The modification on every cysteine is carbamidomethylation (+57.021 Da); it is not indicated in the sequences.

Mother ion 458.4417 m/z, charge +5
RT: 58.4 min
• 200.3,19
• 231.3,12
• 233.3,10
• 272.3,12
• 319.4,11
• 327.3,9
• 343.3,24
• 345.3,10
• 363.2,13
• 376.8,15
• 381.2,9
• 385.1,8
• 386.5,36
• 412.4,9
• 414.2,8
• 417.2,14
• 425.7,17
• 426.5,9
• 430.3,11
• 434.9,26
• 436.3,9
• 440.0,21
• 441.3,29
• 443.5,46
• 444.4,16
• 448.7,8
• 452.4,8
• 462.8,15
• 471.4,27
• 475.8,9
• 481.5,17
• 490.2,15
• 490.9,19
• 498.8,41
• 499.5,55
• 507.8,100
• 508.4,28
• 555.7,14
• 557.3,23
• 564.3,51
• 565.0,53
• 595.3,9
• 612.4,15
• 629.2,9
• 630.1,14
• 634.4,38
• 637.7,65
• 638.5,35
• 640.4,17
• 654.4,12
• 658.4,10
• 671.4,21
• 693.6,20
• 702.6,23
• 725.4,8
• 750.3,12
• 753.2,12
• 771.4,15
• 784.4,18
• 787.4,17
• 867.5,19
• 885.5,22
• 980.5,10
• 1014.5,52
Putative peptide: NLTRADLTEFIENHYKAPR, probability 99%
Molecular formula: C101H158N30O31; Calculated mass: 2287.1709 Da; Mass error: +0.5 ppm; Explained intensity: 47%; Cleavages seen: 10 of 18; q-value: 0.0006; Protein match: Cytochrome b-c1 complex subunit 1, mitochondrial (UQCRC1, A0A6J0TZD8); Residues: 212-230; Species: Pogona vitticeps; Measured neutral mass: 2287.172 Da; Residues the ladder does not order: N1-T3, R4-D6, T8-E9, I11-N13, P18-R19
Marked peaks:
• 200.3,19 = none
• 231.3,12 = none
• 233.3,10 = none
• 272.3,12 = y2+
• 319.4,11 = none
• 327.3,9 = none
• 343.3,24 = y3+
• 345.3,10 = none
• 363.2,13 = none
• 376.8,15 = none
• 381.2,9 = none
• 385.1,8 = none
• 386.5,36 = y6++
• 412.4,9 = none
• 414.2,8 = none
• 417.2,14 = none
• 425.7,17 = none
• 426.5,9 = none
• 430.3,11 = none
• 434.9,26 = none
• 436.3,9 = none
• 440.0,21 = none
• 441.3,29 = none
• 443.5,46 = b8++ or y7++
• 444.4,16 = none
• 448.7,8 = none
• 452.4,8 = none
• 462.8,15 = none
• 471.4,27 = y4+
• 475.8,9 = none
• 481.5,17 = none
• 490.2,15 = none
• 490.9,19 = none
• 498.8,41 = b9-H2O++
• 499.5,55 = none
• 507.8,100 = b9++
• 508.4,28 = none
• 555.7,14 = none
• 557.3,23 = none
• 564.3,51 = y9++
• 565.0,53 = none
• 595.3,9 = none
• 612.4,15 = none
• 629.2,9 = none
• 630.1,14 = none
• 634.4,38 = y5+
• 637.7,65 = y10++ or b11++
• 638.5,35 = none
• 640.4,17 = none
• 654.4,12 = none
• 658.4,10 = none
• 671.4,21 = b6+
• 693.6,20 = b12-H2O++ or y11-H2O++
• 702.6,23 = y11++ or b12++
• 725.4,8 = none
• 750.3,12 = none
• 753.2,12 = y12++
• 771.4,15 = y6+
• 784.4,18 = b7+
• 787.4,17 = none
• 867.5,19 = none
• 885.5,22 = y7+ or b8+
• 980.5,10 = y16++
• 1014.5,52 = y8+ or b9+

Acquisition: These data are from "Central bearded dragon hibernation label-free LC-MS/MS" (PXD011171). Biological source: Pogona vitticeps. Cleaved with trypsin. Note that the instrument was Orbitrap Fusion Lumos. Expect fragment mass errors of up to 0.5 m/z.